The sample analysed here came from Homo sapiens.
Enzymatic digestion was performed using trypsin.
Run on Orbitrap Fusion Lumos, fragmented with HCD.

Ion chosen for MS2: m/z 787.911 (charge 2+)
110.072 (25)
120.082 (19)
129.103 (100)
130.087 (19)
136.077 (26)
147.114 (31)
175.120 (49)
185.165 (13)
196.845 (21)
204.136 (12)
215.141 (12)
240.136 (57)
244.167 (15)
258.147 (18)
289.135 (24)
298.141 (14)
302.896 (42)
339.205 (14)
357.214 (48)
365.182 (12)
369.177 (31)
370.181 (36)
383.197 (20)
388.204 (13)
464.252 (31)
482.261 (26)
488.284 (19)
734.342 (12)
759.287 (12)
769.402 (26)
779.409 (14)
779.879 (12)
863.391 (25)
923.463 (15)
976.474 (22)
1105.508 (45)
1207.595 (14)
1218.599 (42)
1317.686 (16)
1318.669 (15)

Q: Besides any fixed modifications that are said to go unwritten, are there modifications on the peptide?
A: No, nothing to report.

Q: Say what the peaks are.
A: y1 +K at 147.114, y2 +G at 204.136, y6 at 734.342, y7 +E at 863.391, y8 +L at 976.474, y9 +E at 1105.508, y10 +I at 1218.599, y11 +V at 1317.686, b2 +EK at 258.147, b3 +V at 357.214, y1-H2O at 129.103, y1-NH3 at 130.087, b2-H2O at 240.136, b3-H2O at 339.205, precursor-NH3^2 at 779.409

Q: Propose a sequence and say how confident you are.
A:
1. EKVIELENWTEGK | near certain, 99%

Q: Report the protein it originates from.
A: Ethylmalonyl-CoA decarboxylase (ECHDC1, Q9NTX5), residues 88 to 100.

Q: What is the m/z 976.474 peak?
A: Assignment for m/z 976.474: y8, i.e. the last 8 residues (LENWTEGK), charge 1+.

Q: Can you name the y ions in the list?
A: y1, y2, y6, y7, y8, y9, y10 and y11.

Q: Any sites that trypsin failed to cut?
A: The number of missed sites is 1: after K2.